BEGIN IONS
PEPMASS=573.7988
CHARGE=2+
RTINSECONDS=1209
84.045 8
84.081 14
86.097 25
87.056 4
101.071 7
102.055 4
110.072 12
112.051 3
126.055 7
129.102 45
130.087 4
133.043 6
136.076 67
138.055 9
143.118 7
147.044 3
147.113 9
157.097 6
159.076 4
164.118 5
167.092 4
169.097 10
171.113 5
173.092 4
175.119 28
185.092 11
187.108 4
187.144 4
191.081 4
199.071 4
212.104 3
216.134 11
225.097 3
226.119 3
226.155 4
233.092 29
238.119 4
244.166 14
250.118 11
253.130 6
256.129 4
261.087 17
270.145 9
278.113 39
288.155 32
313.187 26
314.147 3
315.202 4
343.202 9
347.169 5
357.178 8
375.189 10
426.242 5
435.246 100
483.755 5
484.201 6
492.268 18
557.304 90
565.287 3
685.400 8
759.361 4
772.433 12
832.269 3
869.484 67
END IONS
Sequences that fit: {"YNPSKPIGDR": "almost certain, 99%"}
Molecular formula: C50H79N15O16; Calculated monoisotopic mass: 1145.5829 Da; Error: +0.1 ppm; Backbone bonds with an ion: 7 of 9; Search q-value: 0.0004; Protein: pyruvate dehydrogenase (NADP(+)) (GL50803_00114609, E2RTZ1); Residues: 1177-1186; Species: Giardia intestinalis; Order taken from the database: P6-I7, G8-D9
Annotation: 175.12 is y1, 347.17 is y3, 557.30 is y5, 685.40 is y6, 343.20 is y6²⁺, 772.43 is y7, 869.48 is y8, 435.25 is y8²⁺, 492.27 is y9²⁺, 278.11 is b2, 426.24 is y8-H2O²⁺, 483.76 is y9-NH3²⁺, 261.09 is b2-NH3, 250.12 is a2, 565.29 is parent-NH3²⁺, 143.12 is internal IG-CO, 157.10 is internal PS-CO, 171.11 is internal IG, 185.09 is internal PS, 212.10 is internal NP, 216.13 is internal SK, 226.16 is internal KP, 313.19 is internal PSK, 84.08 is K-NH3 immonium, 86.10 is L/I immonium, 87.06 is N immonium, 136.08 is Y immonium

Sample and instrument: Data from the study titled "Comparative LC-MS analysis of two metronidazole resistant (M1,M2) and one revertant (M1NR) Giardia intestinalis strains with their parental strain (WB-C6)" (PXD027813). Sample: Giardia lamblia ATCC 50803. Trophozoites grown to 80% confluence in TYI-S-33, PBS-washed pellets lysed in octyl glucopyranoside/6 M urea, reduced, alkylated, on-filter trypsin digest; label-free 150 min C18 reversed-phase gradient on Q Exactive Plus Orbitrap. The sample: material: trophozoite cells; medium: TYI-S-33; strain: WB-C6; genotype: parental, metronidazole sensitive. The peptides come from proteins digested with trypsin. Spectra were recorded on Q Exactive Plus using HCD fragmentation.